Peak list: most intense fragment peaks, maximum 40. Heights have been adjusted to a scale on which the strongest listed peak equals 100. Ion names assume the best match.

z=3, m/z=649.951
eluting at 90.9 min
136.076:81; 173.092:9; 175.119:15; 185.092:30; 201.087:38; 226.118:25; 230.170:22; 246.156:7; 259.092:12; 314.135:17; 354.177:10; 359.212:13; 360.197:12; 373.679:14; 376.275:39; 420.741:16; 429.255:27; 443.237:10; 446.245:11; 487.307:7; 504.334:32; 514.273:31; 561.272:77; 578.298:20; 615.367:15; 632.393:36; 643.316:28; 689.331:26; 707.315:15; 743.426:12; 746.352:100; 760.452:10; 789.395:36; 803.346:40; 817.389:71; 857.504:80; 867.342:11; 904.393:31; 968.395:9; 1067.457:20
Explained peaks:
  136.076 immonium Y
  173.092 internal-EA-CO
  175.119 y1
  201.087 internal-EA
  230.170 cleaved tag
  246.156 y2
  359.212 b1
  360.197 y3
  443.237 y4-CH4SO
  446.245 b2
  514.273 y5-CH4SO
  561.272 b3
  643.316 y6-CH4SO
  689.331 b4
  707.315 y6
  746.352 b5
  789.395 a6
  803.346 y7-CH4SO
  817.389 b6
  867.342 y7
  904.393 y8-CH4SO
  968.395 y8
  1067.457 y9-CH4SO
Interpretation: (tmt)-ESDQGAYTC(cam)EAM(ox)NAR (confidence 0.99)
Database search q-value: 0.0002
Organism: Homo sapiens
Neutral mass: 1946.831 Da
Residues the ladder does not order: E10-M12

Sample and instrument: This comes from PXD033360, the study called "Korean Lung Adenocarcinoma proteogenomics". This one is from Homo sapiens. Conditions of this sample: material: lung tissue; clinical group: never-smoker lung adenocarcinoma without EGFR or ALK alteration; extract: tryptic peptides, high-pH reversed-phase fraction, global proteome; fraction: 19. The peptides come from proteins digested with trypsin. Peptides were fragmented with HCD and the spectra were recorded on Q Exactive.